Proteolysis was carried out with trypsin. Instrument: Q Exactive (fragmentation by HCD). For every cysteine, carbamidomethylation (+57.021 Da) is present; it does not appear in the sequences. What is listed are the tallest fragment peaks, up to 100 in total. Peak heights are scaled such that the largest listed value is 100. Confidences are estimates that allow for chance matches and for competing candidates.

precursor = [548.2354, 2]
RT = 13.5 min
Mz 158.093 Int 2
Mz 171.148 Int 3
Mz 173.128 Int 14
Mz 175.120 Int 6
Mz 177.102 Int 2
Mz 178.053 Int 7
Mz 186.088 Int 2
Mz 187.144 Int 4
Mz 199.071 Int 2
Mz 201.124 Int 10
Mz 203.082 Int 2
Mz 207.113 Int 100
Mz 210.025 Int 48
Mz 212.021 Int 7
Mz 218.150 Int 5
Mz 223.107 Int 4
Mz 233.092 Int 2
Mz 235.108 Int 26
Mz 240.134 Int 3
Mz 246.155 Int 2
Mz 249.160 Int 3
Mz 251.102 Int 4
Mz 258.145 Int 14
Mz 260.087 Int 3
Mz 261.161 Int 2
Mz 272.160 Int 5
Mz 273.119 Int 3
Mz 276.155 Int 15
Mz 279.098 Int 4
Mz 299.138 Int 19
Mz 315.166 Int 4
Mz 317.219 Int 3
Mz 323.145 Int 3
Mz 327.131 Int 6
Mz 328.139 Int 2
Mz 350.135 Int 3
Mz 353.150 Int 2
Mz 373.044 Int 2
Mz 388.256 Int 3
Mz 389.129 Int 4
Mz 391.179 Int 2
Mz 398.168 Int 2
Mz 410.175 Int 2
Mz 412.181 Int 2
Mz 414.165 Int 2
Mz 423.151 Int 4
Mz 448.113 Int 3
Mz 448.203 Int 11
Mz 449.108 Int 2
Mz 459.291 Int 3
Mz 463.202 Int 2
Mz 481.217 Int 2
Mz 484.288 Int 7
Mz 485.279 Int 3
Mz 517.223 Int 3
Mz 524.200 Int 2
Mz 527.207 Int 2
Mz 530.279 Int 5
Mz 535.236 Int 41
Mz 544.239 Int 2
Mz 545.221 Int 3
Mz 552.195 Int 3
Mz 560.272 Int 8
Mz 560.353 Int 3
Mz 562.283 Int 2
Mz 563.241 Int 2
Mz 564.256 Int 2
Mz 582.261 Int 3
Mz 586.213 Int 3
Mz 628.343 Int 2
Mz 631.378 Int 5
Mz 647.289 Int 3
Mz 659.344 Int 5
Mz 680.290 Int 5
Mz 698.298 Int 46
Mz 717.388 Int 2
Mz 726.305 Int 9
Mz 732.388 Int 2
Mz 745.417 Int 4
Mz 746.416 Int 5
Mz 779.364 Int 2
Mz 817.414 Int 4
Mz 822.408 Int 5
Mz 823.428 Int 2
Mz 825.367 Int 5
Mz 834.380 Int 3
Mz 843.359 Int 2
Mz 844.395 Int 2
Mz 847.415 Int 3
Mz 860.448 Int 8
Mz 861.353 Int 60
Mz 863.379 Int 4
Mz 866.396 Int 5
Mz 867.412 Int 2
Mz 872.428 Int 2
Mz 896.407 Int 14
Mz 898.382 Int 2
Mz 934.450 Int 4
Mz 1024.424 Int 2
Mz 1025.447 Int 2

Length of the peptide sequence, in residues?
It contains 9 residues.

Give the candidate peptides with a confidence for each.
1) AYYYSGDEK (99%)

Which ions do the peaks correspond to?
207.113 = a2, 698.298 = y6, 535.236 = y5, 235.108 = b2, 299.138 = int YY-CO, 276.155 = y2, 258.145 = y2-H2O, 448.203 = y4, 327.131 = int YY, 680.290 = y6-H2O, 251.102 = int YS, 223.107 = int YS-CO, 423.151 = int YSGD, 389.129 = int SGDE, 517.223 = y5-H2O, 260.087 = int SGD, 391.179 = y3, 1024.424 = y8, 398.168 = b3, 843.359 = y7-H2O, 414.165 = int YYS, 233.092 = int YS-H2O

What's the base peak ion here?
The ion observed at m/z 207.113 is a2. It represents the first 2 residues (AY), charge 1+, minus CO.

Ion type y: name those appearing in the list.
y2, y3, y4, y5, y6 and y8.